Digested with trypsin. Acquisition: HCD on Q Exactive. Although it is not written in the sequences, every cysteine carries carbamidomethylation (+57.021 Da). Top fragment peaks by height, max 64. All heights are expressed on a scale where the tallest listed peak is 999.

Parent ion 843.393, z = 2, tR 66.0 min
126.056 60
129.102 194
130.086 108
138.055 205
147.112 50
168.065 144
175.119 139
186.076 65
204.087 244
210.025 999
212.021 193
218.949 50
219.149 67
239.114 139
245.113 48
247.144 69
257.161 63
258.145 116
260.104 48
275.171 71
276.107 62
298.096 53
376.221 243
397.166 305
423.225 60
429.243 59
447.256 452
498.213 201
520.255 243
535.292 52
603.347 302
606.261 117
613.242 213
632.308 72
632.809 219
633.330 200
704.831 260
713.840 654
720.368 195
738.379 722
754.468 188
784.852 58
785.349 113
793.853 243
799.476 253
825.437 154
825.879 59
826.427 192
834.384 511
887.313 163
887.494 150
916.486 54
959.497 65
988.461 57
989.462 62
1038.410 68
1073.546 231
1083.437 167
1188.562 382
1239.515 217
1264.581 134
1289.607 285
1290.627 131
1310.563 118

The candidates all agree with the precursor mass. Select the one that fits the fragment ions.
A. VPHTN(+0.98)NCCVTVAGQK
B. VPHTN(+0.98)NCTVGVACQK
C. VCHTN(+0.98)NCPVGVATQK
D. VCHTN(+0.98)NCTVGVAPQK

Candidate C, VCHTN(+0.98)NCPVGVATQK. b and y ions matched in the spectrum: 5 for A, 3 for B, 20 for C and 14 for D.

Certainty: very high
Peak annotations:
- 713.840: y_13(2+)
- 834.384: prec-18(2+)
- 447.256: y_4
- 1188.562: y_11
- 397.166: b_3
- 603.347: y_6
- 1289.607: y_12
- 704.831: y_13-18(2+)
- 799.476: y_8
- 793.853: y_14(2+)
- 376.221: y_3
- 1073.546: y_10
- 1239.515: b_11
- 613.242: b_5
- 498.213: b_4
- 129.102: y_1-18
- 1083.437: b_9
- 887.313: b_7
- 239.114: int(HT)
- 1310.563: b_12
- 258.145: y_2-17
- 785.349: y_14-17(2+)
- 130.086: y_1-17
- 275.171: y_2
- 959.497: y_9
- 257.161: y_2-18
- 429.243: y_4-18
- 784.852: y_14-18(2+)
- 298.096: int(CH)
- 147.112: y_1
- 260.104: b_2